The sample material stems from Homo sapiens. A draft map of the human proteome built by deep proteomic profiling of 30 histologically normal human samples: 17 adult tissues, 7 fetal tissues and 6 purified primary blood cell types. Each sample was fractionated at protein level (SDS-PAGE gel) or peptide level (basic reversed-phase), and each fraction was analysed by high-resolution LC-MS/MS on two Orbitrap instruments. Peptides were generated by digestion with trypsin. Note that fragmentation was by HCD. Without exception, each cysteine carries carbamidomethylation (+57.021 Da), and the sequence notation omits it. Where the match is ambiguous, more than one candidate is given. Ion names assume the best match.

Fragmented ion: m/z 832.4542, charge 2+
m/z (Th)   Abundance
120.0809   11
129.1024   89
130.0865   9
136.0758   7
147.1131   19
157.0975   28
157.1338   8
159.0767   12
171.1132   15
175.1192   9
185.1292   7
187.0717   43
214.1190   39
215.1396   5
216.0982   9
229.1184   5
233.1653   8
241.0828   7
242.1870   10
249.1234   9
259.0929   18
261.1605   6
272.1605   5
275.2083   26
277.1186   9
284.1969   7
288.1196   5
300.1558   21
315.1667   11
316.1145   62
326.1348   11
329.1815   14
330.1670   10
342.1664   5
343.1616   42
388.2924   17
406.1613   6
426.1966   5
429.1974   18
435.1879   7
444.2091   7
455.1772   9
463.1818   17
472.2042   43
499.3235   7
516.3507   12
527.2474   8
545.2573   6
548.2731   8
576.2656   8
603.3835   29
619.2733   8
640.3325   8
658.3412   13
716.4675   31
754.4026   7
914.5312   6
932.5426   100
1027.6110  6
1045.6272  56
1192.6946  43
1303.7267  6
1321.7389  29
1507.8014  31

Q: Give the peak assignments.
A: 147.1131 -> y1 +K, 275.2083 -> y2 +K, 388.2924 -> y3 +L, 516.3507 -> y4 +Q, 603.3835 -> y5 +S, 716.4675 -> y6 +L, 932.5426 -> y8 +TD, 1045.6272 -> y9 +L, 1192.6946 -> y10 +F, 1321.7389 -> y11 +E, 1507.8014 -> y13 +GE, 754.4026 -> y13^2, 157.0975 -> b1 +[Carbamyl]-I, 214.1190 -> b2 +G, 343.1616 -> b3 +E, 472.2042 -> b4 +E, 619.2733 -> b5 +F, 130.0865 -> y1-NH3, 499.3235 -> y4-NH3, 914.5312 -> y8-H2O, 1027.6110 -> y9-H2O, 1303.7267 -> y11-H2O, 129.1024 -> a1, 315.1667 -> a3, 444.2091 -> a4, 159.0767 -> internal GE-CO, 187.0717 -> internal GE, 215.1396 -> internal LT, 216.0982 -> internal SQ, 229.1184 -> internal DL, 233.1653 -> internal FL-CO, 241.0828 -> internal EE-H2O, 242.1870 -> internal LK, 249.1234 -> internal EF-CO, 259.0929 -> internal EE, 261.1605 -> internal FL, 277.1186 -> internal EF, 316.1145 -> internal GEE, 329.1815 -> internal LSQ, 330.1670 -> internal LTD, 406.1613 -> internal EEF, 463.1818 -> internal GEEF, 120.0809 -> immonium F

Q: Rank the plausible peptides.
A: [Carbamyl]-IGEEFLTDLSQLKK [0.90]

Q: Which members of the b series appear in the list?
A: b1, b2, b3, b4 and b5.